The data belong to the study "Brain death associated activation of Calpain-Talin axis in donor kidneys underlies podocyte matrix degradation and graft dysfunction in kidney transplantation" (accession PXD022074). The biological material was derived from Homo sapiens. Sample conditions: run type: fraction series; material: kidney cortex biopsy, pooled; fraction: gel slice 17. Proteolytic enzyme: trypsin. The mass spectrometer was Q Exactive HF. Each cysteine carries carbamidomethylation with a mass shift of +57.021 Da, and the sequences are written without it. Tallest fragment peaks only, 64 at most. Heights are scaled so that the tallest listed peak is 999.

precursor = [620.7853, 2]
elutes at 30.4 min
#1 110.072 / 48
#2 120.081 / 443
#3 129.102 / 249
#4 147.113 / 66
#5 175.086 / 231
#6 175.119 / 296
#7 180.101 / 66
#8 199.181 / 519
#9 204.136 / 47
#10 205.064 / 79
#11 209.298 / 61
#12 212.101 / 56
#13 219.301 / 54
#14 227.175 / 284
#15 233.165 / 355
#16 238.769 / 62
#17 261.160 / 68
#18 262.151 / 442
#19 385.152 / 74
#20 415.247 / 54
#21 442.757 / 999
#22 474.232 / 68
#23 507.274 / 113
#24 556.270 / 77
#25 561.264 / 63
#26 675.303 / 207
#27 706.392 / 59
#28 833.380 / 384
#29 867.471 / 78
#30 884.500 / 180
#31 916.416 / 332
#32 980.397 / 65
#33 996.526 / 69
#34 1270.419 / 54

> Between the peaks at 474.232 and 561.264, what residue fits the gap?
Between the peaks lies a gap of 87.032, matching serine (S), for which the residue mass is 87.032.

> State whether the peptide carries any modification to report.
Reportable modification: yes; oxidation on M3.

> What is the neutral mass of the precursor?
The value is 1239.556 Da, the product of (m/z − 1.00728) and 2.

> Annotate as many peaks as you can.
120.08  imm F
175.12  y_1+
233.17  a_2+
261.16  b_2+
262.15  y_2+
474.23  y_4+
561.26  y_5+
675.30  y_6+
833.38  y_8+
916.42  y_9-CH4SO+

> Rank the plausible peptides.
FLM[Oxidation]GTNSPDSR, probability 99%